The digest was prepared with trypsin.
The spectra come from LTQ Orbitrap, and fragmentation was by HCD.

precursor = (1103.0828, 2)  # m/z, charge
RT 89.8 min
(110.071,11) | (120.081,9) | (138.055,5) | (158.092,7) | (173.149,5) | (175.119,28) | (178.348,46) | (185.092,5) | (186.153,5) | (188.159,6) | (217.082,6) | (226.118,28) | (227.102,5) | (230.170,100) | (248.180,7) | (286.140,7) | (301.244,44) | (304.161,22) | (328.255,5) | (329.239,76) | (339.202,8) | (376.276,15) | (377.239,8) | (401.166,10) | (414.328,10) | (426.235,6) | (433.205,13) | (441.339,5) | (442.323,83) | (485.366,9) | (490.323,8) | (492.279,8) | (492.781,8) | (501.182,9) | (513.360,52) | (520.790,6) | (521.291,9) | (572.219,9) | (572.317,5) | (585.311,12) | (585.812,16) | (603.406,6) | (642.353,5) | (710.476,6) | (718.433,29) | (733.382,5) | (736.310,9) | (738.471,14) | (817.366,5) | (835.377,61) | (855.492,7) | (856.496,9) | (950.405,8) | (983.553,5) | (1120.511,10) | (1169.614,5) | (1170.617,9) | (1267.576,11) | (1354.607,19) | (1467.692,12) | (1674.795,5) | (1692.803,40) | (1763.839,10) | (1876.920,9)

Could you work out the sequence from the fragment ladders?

Precursor m/z = 1103.0828, charge = 2+, neutral mass = 2204.151 Da.

Reading the y ions from the C-terminus, with water plus a proton (19.018) as the start:
y1 175.119: +156.101 = R
y2 304.161: +129.042 = E
y3 433.205: +129.044 = E
y ion 736.310: +303.105 = a gap, left open
y ion 835.377: +99.067 = V
y ion 950.405: +115.028 = D
y ion 1120.511: +170.106 = maybe A + V, or G + L/I; order not shown
y ion 1267.576: +147.065 = F
y ion 1354.607: +87.031 = S
y ion 1467.692: +113.085 = L/I
y ion 1692.803: +225.111 = maybe P + Q; order not shown
y ion 1763.839: +71.036 = A
y ion 1876.920: +113.081 = L/I
From the last y ion to the intact peptide (MH+): 328.24 = V with the terminal +229.16

b ions in order from the N-terminus, measured from a proton (1.007):
b1 329.239: +328.232 = V with the terminal +229.16
b2 442.323: +113.084 = L/I
b3 513.360: +71.037 = A
b5 738.471: +225.111 = maybe P + Q; order not shown

Together the steps give [TMT6plex]-VLA[225.111 Da]LSF[170.106 Da]DV[303.105 Da]EER, with each open stretch written as its mass. L is written for L/I.

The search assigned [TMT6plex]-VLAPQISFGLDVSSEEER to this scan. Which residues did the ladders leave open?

225.111 = PQ (calculated 225.111)
170.106 = GL (calculated 170.106)
303.105 = SSE (calculated 303.107)
The whole peptide comes to 2204.153 Da, against 2204.151 measured.

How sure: 0.99
Fragment annotation:
ion	m/z
imm(F)	120.081
y1-17	158.092
y1	175.119
SE internal	217.082
PQ internal	226.118
tag ion	230.170
GLD internal	286.140
a1	301.244
y2	304.161
b1	329.239
PQI internal	339.202
a2	414.328
PQIS internal	426.235
y3	433.205
b2	442.323
a3	485.366
b3	513.360
a5	710.476
y6	736.310
b5	738.471
y7-18	817.366
y7	835.377
y8	950.405
y10	1120.511
y11	1267.576
y12	1354.607
y13	1467.692
y15-18	1674.795
y15	1692.803
y16	1763.839
y17	1876.920
Likely interfering peptide: [TMT6plex]-FLLDHQGELFPSTDAQGV (2+), giving b2 490.323, b3 603.406, b4 718.433, b5 855.492, b6 983.553, b8 1169.614